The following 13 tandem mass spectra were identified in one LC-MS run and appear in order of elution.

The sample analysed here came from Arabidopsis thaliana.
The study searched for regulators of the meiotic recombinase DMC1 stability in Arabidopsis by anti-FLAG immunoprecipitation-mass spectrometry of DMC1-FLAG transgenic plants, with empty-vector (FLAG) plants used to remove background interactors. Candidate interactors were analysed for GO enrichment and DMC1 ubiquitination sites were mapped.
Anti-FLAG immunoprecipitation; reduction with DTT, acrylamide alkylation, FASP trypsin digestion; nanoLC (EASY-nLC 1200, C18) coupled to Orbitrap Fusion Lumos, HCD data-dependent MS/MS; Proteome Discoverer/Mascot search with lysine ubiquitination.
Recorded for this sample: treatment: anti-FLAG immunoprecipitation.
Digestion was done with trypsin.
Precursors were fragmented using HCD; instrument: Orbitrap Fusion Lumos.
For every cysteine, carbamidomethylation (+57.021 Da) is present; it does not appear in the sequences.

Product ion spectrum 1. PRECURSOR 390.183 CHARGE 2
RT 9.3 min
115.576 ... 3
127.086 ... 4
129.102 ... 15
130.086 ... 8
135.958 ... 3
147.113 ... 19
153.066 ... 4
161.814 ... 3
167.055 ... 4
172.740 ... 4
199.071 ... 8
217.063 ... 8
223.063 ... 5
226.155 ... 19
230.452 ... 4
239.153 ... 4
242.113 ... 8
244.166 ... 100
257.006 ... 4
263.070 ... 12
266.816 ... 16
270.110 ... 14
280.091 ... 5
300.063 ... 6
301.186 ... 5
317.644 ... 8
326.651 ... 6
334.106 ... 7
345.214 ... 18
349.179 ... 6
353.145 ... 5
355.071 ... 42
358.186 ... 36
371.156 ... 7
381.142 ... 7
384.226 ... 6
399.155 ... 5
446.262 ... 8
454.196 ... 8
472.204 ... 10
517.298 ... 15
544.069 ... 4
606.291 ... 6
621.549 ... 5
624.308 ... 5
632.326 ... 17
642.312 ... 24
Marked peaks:
147.113: y1 +K
244.166: y2 +P
345.214: y3 +T
446.262: y4 +T
517.298: y5 +A
632.326: y6 +D
263.070: b2 +M[Oxidation]D
334.106: b3 +A
129.102: y1-18
130.086: y1-17
226.155: y2-18
199.071: b2-64
270.110: b3-64
371.156: b4-64
472.204: b5-64
358.186: precursor-64^2+
Shortlist:
1) M[Oxidation]DATTPK: 99%
Modifications: oxidation on M1 | Cleavages seen: 6 of 6 | Measured neutral mass: 778.351 Da

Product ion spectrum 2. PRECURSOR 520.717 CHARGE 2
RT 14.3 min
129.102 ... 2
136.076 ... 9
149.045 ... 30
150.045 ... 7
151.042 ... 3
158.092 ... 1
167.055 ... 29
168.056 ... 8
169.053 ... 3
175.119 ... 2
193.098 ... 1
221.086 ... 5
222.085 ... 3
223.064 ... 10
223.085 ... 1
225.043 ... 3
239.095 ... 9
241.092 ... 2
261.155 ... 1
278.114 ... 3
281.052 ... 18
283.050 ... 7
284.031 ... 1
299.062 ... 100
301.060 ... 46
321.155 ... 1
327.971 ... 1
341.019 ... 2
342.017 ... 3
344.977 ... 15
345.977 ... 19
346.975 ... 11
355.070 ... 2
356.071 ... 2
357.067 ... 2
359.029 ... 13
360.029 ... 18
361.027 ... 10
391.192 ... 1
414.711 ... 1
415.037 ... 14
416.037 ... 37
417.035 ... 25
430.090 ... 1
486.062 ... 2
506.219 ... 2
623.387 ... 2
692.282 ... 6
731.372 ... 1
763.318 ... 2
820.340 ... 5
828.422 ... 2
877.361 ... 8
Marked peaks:
175.119: y1 +R
391.192: y3 +ES
506.219: y4 +D
692.282: y6 +GE
763.318: y7 +A
820.340: y8 +G
877.361: y9 +G
278.114: b3 +YGG
158.092: y1-17
193.098: a2
136.076: imm(Y)
Shortlist:
1) YGGAGEDESR: 90%
Modifications: none | Cleavages seen: 7 of 9 | Measured neutral mass: 1039.419 Da

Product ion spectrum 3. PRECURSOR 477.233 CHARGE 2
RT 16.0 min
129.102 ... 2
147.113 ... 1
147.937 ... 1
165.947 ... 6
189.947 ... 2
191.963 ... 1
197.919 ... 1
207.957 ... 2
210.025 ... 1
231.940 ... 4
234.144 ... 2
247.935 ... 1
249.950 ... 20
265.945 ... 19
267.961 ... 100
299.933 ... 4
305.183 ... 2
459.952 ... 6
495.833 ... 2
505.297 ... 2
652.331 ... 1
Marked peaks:
147.113: y1 +K
234.144: y2 +S
305.183: y3 +A
505.297: y5 +SI
652.331: y6 +M[Oxidation]
129.102: y1-18
Shortlist:
1) ETAM[Oxidation]SIASK: 90%
Modifications: oxidation on M4 | Cleavages seen: 5 of 8 | Measured neutral mass: 952.451 Da

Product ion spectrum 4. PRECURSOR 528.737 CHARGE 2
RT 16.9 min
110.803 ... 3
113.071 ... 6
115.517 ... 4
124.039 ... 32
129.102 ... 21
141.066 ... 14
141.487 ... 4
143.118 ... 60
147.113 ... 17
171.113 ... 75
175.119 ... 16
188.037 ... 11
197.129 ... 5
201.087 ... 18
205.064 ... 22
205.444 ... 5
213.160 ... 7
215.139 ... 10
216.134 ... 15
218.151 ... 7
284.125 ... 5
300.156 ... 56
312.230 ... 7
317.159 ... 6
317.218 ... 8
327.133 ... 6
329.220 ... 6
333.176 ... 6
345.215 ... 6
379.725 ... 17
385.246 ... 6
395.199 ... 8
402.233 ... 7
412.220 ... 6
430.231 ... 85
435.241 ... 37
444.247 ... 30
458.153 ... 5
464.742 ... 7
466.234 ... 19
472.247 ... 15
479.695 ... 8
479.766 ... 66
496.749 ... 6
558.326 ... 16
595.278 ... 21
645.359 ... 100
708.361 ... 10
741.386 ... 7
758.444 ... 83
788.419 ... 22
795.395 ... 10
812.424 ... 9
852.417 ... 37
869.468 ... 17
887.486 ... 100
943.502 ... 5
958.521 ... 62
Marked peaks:
147.113: y1 +K
395.199: y3 +M[Oxidation]T
466.234: y4 +A
595.278: y5 +E
708.361: y6 +L
795.395: y7 +S
852.417: y8 +G
205.064: b2 +GM[Oxidation]
129.102: y1-18
402.233: y4-64
788.419: y8-64
141.066: b2-64
Shortlist:
1) GM[Oxidation]GSLEAM[Oxidation]TK: 90%
Modifications: oxidation on M2 and oxidation on M8 | Cleavages seen: 7 of 9 | Measured neutral mass: 1055.459 Da
Probably co-isolated: VAEISKPGEK/2 at m/z 529.30, with b2 171.113, b3 300.156, y3 333.176, y4 430.231, y5 558.326, y6 645.359, y7 758.444, y8 887.486, y9 958.521

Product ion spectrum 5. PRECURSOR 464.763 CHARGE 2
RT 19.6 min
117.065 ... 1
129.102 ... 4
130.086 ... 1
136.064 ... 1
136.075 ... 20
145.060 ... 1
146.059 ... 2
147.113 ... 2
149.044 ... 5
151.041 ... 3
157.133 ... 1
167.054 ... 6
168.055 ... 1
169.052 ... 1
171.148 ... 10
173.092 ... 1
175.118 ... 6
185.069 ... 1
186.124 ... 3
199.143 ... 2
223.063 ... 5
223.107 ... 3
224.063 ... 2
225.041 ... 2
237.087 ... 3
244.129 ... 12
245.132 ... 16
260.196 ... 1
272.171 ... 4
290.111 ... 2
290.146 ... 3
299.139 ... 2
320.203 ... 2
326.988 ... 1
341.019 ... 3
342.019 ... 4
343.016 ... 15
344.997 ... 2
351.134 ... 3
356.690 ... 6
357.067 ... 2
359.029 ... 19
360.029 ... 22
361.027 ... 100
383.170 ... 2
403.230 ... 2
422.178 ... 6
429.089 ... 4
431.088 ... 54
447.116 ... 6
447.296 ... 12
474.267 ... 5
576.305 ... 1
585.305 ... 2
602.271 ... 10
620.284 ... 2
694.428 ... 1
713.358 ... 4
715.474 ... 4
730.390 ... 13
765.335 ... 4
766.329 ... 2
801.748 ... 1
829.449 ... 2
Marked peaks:
175.118: y1 +R
290.146: y2 +D
403.230: y3 +L
474.267: y4 +A
730.390: y6 +QQ
829.449: y7 +V
199.143: b2 +VV
585.305: y5-17
713.358: y6-17
356.690: y6-18^2+
171.148: a2
Shortlist:
1) VVQQALDR: 90%
Modifications: none | Cleavages seen: 6 of 7 | Measured neutral mass: 927.511 Da

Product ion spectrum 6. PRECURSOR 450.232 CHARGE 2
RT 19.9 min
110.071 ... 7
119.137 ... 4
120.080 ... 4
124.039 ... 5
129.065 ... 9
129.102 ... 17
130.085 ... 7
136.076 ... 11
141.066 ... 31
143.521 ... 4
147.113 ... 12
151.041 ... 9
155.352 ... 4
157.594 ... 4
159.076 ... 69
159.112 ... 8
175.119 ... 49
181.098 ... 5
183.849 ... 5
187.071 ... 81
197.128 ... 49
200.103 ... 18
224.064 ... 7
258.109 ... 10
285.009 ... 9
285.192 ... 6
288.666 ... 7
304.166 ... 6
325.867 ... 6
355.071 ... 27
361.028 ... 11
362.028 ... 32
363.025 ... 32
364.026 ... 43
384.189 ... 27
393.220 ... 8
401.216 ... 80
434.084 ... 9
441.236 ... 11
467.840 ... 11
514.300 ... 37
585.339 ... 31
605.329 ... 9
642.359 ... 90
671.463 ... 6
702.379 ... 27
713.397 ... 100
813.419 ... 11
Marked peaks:
175.119: y1 +R
304.166: y2 +E
401.216: y3 +P
514.300: y4 +L
585.339: y5 +A
642.359: y6 +G
713.397: y7 +A
187.071: b2 +GE
258.109: b3 +A
384.189: y3-17
159.076: a2
129.065: internal AG
200.103: internal AGA
Shortlist:
1) GEAGALPER: 99%
Modifications: none | Cleavages seen: 7 of 8 | Measured neutral mass: 898.449 Da

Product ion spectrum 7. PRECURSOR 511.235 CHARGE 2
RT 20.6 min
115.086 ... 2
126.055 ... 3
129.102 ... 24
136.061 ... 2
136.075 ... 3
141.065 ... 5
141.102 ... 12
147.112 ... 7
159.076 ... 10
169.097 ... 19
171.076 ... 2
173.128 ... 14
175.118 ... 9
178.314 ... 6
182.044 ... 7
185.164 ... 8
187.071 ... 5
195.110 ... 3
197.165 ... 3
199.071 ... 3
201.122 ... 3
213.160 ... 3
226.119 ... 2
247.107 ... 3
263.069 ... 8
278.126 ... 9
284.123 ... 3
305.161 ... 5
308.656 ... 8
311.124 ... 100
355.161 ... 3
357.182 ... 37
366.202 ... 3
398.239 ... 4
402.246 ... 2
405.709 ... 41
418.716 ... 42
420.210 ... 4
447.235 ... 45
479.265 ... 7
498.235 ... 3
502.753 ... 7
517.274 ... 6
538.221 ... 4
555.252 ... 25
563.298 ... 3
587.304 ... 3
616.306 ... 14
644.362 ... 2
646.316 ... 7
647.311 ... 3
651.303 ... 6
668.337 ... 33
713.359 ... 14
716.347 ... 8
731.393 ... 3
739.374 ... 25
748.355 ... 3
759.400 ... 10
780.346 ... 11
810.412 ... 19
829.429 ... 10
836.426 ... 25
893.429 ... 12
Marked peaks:
175.118: y1 +R
402.246: y3 +VQ
517.274: y4 +D
646.316: y5 +E
759.400: y6 +I
263.069: b2 +DM[Oxidation]
199.071: b2-64
Shortlist:
1) DM[Oxidation]IEDVQR: 90%
Modifications: oxidation on M2 | Cleavages seen: 5 of 7 | Protein: Vacuolar-sorting protein BRO1 (BRO1, F4HXZ1) | Position in protein: 713-720 | Measured neutral mass: 1020.455 Da

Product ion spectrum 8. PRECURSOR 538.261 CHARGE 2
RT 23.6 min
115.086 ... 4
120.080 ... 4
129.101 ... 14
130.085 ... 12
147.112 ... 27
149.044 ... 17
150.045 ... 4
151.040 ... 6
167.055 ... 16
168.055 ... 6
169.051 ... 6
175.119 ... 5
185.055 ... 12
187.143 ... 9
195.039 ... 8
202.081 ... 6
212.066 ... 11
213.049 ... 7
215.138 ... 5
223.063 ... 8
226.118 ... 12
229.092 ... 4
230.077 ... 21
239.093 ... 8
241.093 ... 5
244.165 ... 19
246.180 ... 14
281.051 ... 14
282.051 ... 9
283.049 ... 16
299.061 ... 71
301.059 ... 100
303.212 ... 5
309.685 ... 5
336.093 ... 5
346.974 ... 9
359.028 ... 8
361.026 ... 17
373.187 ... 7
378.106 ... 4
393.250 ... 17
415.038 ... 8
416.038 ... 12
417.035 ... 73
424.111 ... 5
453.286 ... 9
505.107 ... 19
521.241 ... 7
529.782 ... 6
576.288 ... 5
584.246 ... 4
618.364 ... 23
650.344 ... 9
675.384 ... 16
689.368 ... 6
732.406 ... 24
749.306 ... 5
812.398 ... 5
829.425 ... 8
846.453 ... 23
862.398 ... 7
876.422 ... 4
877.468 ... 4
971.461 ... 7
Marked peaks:
147.112: y1 +K
246.180: y2 +V
393.250: y3 +F
618.364: y5 +PQ
309.685: y5^2+
675.384: y6 +G
732.406: y7 +G
846.453: y8 +N
230.077: b2 +DN
129.101: y1-18
130.085: y1-17
829.425: y8-17
212.066: b2-18
213.049: b2-17
202.081: a2
229.092: internal NGG
373.187: internal PQF
120.080: imm(F)
Shortlist:
1) DNNGGPQFVK: 99%
Modifications: none | Cleavages seen: 7 of 9 | Measured neutral mass: 1074.507 Da

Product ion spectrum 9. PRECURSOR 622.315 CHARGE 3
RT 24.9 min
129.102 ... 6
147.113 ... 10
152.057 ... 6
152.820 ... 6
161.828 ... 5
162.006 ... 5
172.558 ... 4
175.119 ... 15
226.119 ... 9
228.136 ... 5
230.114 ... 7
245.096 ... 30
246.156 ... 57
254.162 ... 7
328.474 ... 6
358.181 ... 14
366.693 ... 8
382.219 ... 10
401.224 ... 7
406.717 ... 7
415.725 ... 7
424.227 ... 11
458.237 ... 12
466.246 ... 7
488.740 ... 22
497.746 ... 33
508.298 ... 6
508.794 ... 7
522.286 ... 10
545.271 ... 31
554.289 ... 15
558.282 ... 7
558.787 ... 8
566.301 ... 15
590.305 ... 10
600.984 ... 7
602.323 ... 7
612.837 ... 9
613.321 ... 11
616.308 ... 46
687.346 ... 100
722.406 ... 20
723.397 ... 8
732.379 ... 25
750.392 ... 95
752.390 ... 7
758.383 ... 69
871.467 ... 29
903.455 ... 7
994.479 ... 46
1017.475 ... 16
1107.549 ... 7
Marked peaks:
175.119: y1 +R
246.156: y2 +A
458.237: y4 +PD
545.271: y5 +S
616.308: y6 +A
687.346: y7 +A
758.383: y8 +A
871.467: y9 +L
558.282: y11^2+ +PM[Oxidation]
254.162: b2 +RP
382.219: b3 +Q
566.301: b5 +PS
750.392: b7 +PS
424.227: b8^2+ +P
994.479: b9 +M[Oxidation]
497.746: b9^2+
554.289: b10^2+ +L
732.379: b7-18
366.693: b7-18^2+
488.740: b9-18^2+
600.984: precursor-64^3+
226.119: internal PQ
230.114: internal AAS
245.096: internal PM[Oxidation]
358.181: internal PM[Oxidation]L
558.787: y11^2+ 13C
Shortlist:
1) RPQPSPSPM[Oxidation]LAAASPDAR: 99%
Modifications: oxidation on M9 | Cleavages seen: 13 of 17 | Measured neutral mass: 1863.923 Da

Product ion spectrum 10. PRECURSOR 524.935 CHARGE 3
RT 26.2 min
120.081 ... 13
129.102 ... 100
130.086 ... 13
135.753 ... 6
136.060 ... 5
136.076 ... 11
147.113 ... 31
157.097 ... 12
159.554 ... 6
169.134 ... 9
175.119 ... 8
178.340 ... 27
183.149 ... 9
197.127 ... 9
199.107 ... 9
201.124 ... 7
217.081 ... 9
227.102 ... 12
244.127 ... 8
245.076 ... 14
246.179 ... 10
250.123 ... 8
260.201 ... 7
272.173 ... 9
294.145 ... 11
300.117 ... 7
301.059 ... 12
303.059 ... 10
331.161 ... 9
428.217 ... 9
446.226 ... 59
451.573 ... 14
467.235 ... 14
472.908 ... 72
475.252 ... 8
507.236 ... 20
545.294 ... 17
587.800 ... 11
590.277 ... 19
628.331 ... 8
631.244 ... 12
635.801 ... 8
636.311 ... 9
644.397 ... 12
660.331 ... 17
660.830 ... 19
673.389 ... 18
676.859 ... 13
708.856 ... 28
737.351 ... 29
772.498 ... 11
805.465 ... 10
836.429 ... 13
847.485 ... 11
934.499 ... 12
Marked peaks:
147.113: y1 +K
446.226: y4 +PSD
545.294: y5 +V
673.389: y6 +K
660.331: y11^2+
708.856: y12^2+ +P
472.908: y12^3+
157.097: b2 +GV
130.086: y1-17
244.127: y2-18
331.161: y3-18
428.217: y4-18
628.331: y11-64^2+
676.859: y12-64^2+
129.102: a2
300.117: internal PSD
631.244: internal PEQM[Oxidation]E
660.830: y11^2+ 13C
Shortlist:
1) GVPEQM[Oxidation]EIKVPSDK: 90%
Modifications: oxidation on M6 | Cleavages seen: 6 of 13 | Measured neutral mass: 1571.783 Da

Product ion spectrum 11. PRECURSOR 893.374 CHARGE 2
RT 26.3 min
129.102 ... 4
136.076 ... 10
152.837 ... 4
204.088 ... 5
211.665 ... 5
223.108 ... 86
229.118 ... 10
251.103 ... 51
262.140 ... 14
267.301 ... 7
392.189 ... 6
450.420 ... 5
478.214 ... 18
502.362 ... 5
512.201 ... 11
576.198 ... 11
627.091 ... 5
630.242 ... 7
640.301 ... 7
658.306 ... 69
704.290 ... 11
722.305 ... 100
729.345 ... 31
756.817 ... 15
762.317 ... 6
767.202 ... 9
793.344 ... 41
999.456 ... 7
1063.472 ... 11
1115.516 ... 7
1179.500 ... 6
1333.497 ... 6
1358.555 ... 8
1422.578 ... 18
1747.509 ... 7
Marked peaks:
262.140: y2 +DK
478.214: y4 +TD
722.305: y6 +PM[Oxidation]
793.344: y7 +A
1063.472: y10 +GNV
1422.578: y13 +DED
251.103: b2 +SY
129.102: y1-18
658.306: y6-64
704.290: y6-18
729.345: y7-64
223.108: a2
229.118: internal ID
576.198: internal PM[Oxidation]TDD
136.076: imm(Y)
Shortlist:
1) SYIDEDGNVAPM[Oxidation]TDDK: 90%
Modifications: oxidation on M12 | Cleavages seen: 7 of 15 | Measured neutral mass: 1784.733 Da

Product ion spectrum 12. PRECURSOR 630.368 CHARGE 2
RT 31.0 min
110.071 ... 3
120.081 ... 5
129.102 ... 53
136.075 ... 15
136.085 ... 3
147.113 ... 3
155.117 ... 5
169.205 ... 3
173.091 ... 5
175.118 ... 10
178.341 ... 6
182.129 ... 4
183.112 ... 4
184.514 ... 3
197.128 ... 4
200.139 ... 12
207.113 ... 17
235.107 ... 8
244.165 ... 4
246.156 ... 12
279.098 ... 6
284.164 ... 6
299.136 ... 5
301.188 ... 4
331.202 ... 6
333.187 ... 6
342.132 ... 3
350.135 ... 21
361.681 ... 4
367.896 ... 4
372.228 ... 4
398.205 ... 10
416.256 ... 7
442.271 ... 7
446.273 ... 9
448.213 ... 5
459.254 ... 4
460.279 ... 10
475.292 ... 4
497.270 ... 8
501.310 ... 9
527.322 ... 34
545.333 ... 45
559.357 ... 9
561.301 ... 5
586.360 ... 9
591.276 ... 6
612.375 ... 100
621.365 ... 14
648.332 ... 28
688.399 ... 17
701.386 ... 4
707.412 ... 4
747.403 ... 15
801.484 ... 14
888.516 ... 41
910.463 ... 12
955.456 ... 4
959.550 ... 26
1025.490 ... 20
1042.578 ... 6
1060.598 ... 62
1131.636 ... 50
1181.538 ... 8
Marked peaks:
175.118: y1 +R
333.187: y3 +GT
446.273: y4 +L
559.357: y5 +I
688.399: y6 +E
801.484: y7 +L
888.516: y8 +S
959.550: y9 +A
1060.598: y10 +T
1131.636: y11 +A
200.139: b2 +KA
301.188: b3 +T
372.228: b4 +A
459.254: b5 +S
701.386: b7 +LE
1042.578: y10-18
182.129: b2-18
183.112: b2-17
284.164: b3-17
621.365: precursor-18^2+
Shortlist:
1) KATASLEILGTR: 99%
Modifications: none | Cleavages seen: 10 of 11 | Measured neutral mass: 1258.721 Da
Probably co-isolated: AYDYVSISDAR/2 at m/z 630.30, with b2 235.107, y2 246.156, b3 350.135, y4 448.213, y5 561.301, y6 648.332, y7 747.403, y8 910.463, y9 1025.490

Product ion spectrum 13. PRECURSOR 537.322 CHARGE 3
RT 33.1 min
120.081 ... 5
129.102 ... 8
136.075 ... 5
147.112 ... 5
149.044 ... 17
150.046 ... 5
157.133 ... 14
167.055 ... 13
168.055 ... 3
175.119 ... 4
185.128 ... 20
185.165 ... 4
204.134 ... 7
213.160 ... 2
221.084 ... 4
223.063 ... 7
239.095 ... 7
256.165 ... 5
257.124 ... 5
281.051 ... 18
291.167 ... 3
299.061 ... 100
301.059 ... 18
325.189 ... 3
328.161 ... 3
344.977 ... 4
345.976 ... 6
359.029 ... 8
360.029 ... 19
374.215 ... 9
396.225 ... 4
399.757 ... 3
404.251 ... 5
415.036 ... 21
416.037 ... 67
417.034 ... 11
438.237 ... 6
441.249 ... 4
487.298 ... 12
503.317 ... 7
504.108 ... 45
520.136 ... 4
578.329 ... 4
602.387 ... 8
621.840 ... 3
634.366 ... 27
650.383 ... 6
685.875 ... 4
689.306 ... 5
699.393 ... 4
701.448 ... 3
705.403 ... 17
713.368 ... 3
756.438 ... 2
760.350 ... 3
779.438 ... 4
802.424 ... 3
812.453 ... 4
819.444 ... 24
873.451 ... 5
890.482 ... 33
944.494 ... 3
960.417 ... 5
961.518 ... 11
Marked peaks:
147.112: y1 +K
204.134: y2 +G
404.251: y4 +TV
503.317: y5 +V
602.387: y6 +V
701.448: y7 +V
399.757: y8^2+ +P
699.393: y14^2+
213.160: b2 +VL
812.453: b8
129.102: y1-18
185.165: a2
Shortlist:
1) VLKEGIDGPVVVTVGK: 90%
Modifications: none | Cleavages seen: 8 of 15 | Measured neutral mass: 1608.944 Da
Probably co-isolated: LAANAFLAQR/2 at m/z 537.80, with y1 175.119, b2 185.128, b3 256.165, y3 374.215, y4 487.298, y5 634.366, y6 705.403, y7 819.444, y8 890.482, y9 961.518